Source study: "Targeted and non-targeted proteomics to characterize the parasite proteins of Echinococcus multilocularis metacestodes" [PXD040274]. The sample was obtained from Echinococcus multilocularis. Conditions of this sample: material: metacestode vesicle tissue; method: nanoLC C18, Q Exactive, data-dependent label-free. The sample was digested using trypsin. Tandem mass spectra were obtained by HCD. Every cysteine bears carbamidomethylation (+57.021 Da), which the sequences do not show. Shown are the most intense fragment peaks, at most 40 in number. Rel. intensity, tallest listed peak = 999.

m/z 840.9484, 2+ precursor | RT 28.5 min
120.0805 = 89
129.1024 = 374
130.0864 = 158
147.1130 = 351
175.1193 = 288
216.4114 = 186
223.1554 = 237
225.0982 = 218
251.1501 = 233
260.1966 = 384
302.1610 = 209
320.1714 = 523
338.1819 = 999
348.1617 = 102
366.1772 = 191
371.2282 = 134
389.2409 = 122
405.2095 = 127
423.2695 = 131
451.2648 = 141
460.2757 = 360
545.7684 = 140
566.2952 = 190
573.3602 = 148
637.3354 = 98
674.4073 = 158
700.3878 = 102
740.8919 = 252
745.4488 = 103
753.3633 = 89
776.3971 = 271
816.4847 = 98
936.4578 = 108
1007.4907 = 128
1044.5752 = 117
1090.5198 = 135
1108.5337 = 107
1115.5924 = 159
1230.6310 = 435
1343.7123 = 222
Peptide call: LSHLDANNAATIAELK [0.99]
Formula: C72H121N21O25
Monoisotopic mass: 1679.8842 Da
Precursor error: -1.2 ppm
Share of listed intensity explained: 83%
Protein: Myosin heavy chain non muscle (EmuJ_000479300, A0A068Y5H6)
Protein positions: 1314-1329
Taxon: Echinococcus multilocularis
Residues whose order the peaks leave open: L1-S2
Peak assignments:
- 129.1024: y1-H2O
- 130.0864: y1-NH3
- 147.1130: y1
- 223.1554: int(HL-CO)
- 225.0982: int(SH)
- 251.1501: int(HL)
- 260.1966: y2
- 320.1714: b3-H2O
- 338.1819: b3
- 366.1772: int(HLD)
- 371.2282: y3-H2O
- 389.2409: y3
- 423.2695: a4
- 451.2648: b4
- 460.2757: y4
- 545.7684: b11-H2O²⁺
- 566.2952: b5
- 573.3602: y5
- 637.3354: b6
- 674.4073: y6
- 740.8919: y14²⁺
- 745.4488: y7
- 816.4847: y8
- 936.4578: b9
- 1007.4907: b10
- 1044.5752: y10
- 1090.5198: b11-H2O
- 1108.5337: b11
- 1115.5924: y11
- 1230.6310: y12
- 1343.7123: y13